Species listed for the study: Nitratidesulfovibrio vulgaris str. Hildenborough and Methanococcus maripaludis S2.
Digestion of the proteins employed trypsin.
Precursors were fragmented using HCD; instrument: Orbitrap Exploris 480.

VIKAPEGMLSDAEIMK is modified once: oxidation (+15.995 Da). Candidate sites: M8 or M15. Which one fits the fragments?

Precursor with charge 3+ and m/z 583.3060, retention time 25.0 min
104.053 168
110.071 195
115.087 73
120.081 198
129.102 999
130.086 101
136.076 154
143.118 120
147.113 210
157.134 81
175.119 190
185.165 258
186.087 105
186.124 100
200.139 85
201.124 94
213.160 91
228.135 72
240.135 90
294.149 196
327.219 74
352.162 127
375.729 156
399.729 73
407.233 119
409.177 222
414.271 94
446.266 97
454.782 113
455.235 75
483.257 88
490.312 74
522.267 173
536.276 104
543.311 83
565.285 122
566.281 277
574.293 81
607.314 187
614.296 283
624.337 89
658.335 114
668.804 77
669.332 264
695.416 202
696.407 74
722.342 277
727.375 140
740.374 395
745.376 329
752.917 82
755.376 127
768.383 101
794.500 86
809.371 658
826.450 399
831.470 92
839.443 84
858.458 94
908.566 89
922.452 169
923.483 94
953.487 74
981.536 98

Site assignment: M15 (VIKAPEGMLSDAEIM[Oxidation]K). For y6 at 722.342, y7 at 809.371 and b8 at 826.450, M15 gives a match and placement on M8 gives none.

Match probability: 0.99
Peak identities:
immonium M	104.053
y1-H2O	129.102
y1-NH3	130.086
y1	147.113
a2	185.165
b2	213.160
y2	294.149
y3	407.233
y4	536.276
y5-CH4SO	543.311
y5	607.314
b7	695.416
y6	722.342
y7-CH4SO	745.376
y14(2+)	768.383
y7	809.371
b8	826.450
y8-CH4SO	858.458
y8	922.452